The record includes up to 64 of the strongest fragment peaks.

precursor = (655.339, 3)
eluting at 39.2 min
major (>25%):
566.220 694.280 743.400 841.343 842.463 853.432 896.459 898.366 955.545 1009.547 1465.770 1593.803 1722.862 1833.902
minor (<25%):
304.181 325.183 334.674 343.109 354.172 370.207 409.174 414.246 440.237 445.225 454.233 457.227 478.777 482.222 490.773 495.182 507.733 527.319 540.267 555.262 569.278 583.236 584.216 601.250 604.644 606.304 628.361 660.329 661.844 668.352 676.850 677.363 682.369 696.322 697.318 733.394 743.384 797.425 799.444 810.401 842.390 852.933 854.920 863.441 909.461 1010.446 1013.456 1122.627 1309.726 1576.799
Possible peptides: unidentified
Measured neutral mass: 1962.995 Da

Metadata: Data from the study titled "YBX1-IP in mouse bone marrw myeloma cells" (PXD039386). The sample material stems from Mus musculus. Sample conditions: material: bone marrow myeloma cells; treatment: immunoprecipitation with anti-YBX1 antibody; extract: YBX1 immunoprecipitate, in-gel trypsin digest. The digesting enzyme was trypsin. Fragmentation: CID; instrument: Q Exactive HF.